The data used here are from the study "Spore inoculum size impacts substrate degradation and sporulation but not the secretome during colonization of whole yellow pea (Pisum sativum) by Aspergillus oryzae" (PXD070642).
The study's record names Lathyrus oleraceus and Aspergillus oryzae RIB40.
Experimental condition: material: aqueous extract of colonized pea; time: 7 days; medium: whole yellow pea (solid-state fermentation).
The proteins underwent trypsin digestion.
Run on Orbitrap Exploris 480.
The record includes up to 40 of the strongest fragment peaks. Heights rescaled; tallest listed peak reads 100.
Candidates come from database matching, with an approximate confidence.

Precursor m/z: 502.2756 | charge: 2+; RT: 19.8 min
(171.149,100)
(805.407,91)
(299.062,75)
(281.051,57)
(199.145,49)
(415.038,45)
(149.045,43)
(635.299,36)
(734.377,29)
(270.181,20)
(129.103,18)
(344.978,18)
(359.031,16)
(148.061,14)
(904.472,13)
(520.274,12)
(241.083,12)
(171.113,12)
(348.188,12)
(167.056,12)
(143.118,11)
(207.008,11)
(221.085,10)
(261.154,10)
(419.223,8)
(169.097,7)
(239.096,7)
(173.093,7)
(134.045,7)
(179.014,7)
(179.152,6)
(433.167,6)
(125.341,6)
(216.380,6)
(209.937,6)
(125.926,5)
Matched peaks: 261.154 (y2 +NK), 348.188 (y3 +S), 419.223 (y4 +A), 520.274 (y5 +T), 635.299 (y6 +D), 734.377 (y7 +V), 805.407 (y8 +A), 904.472 (y9 +V), 199.145 (b2 +VV), 270.181 (b3 +A), 129.103 (y1-H2O), 171.149 (a2), 143.118 (VA-CO internal), 171.113 (VA internal), 173.093 (TA internal)
Candidate peptides: {"VVAVDTASNK": "99%"}
Modified residues: none | Formula: C42H74N12O16 | Theoretical neutral mass: 1002.5346 Da | Precursor mass error: +2.1 ppm | Bonds covered: 8 of 9 | Measured neutral mass: 1002.537 Da | Order not shown by the fragments: N9-K10